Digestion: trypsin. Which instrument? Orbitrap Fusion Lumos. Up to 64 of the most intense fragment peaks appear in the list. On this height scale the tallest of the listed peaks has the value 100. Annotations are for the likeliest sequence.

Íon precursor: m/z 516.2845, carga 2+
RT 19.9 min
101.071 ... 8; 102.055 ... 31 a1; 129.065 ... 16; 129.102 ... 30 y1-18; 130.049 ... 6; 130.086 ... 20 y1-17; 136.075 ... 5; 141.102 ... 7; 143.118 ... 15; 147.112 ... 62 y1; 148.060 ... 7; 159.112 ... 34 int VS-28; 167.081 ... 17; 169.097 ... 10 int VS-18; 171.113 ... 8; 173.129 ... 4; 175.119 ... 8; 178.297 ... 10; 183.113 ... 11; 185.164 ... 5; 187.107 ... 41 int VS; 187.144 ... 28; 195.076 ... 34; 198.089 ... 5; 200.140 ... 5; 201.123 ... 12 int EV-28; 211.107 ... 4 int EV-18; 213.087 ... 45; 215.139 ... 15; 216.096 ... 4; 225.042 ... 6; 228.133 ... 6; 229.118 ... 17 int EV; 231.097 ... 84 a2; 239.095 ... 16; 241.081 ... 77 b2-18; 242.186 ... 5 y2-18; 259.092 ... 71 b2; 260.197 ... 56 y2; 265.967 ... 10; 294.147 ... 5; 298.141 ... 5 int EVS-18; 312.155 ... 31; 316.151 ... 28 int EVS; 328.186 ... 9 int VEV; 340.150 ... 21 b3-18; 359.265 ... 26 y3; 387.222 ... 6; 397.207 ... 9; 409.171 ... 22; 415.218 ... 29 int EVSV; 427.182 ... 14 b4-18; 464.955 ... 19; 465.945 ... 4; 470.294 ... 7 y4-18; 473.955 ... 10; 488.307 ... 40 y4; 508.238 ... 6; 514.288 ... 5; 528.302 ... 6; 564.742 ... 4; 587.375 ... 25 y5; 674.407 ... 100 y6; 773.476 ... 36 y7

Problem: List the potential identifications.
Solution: EEVSVEVLK
Confidence: near certain

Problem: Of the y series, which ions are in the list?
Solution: y1, y2, y3, y4, y5, y6 and y7.

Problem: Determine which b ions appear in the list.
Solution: b2.

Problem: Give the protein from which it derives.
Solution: Nuclear pore complex protein (nup107.S, A0A8J0UTW4), residues 648 to 656 (not unique: other genes encoding it, 1).